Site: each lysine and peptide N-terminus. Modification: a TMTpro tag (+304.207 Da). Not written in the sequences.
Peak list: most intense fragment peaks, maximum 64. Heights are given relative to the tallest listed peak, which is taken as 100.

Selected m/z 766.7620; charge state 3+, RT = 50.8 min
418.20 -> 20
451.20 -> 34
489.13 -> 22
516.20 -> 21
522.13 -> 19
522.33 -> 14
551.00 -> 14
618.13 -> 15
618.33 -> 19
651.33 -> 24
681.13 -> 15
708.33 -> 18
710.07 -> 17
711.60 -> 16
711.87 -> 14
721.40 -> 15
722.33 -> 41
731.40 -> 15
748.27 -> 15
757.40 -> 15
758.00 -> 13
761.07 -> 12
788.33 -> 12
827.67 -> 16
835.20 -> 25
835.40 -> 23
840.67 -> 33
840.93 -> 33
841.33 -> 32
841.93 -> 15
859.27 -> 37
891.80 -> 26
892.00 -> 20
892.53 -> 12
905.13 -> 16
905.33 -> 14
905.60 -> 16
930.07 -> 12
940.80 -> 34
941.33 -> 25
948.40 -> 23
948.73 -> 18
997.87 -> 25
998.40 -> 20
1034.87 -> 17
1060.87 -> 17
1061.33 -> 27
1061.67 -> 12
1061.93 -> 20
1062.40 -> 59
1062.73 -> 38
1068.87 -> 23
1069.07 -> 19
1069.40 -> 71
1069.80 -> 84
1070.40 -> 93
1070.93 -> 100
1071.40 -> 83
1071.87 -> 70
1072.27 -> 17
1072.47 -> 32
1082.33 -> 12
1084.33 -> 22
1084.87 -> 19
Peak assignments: y4 = 516.20 | y9 2+ = 551.00 | y15 2+ = 840.67 | y16 2+ +E = 905.60 | y17 2+ +A = 940.80 | b1 +L = 418.20 | b2 +A = 489.13 | b3 +E = 618.33 | b4 +I = 731.40 | b5 +G = 788.33 | b6 +A = 859.27 | b8 +PI = 1069.40 | b14 2+ = 891.80 | b15 2+ +L = 948.40 | b16 2+ +V = 997.87 | b17 2+ +E = 1062.40
Candidate: LAEIGAPIQGNREELVER (confidence 99%)
Molecular formula: C93[13C]7H169N27[15N]2O32; Theoretical neutral mass: 2297.2664 Da; Precursor mass error: -1.0 ppm; Intensity explained: 26%; Cleavages seen: 12 of 17; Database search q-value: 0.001; Observed mass: 2297.264 Da

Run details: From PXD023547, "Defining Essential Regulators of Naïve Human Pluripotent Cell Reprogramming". The sample was sourced from Homo sapiens. Sample details: material: pluripotent stem cell chromatin; extract: anti-PCGF3+5 chromatin immunoprecipitation (RIME). The protease used was trypsin. Setup: Orbitrap Fusion Lumos, CID. Fragments were measured at unit resolution, so match them within 0.5 m/z.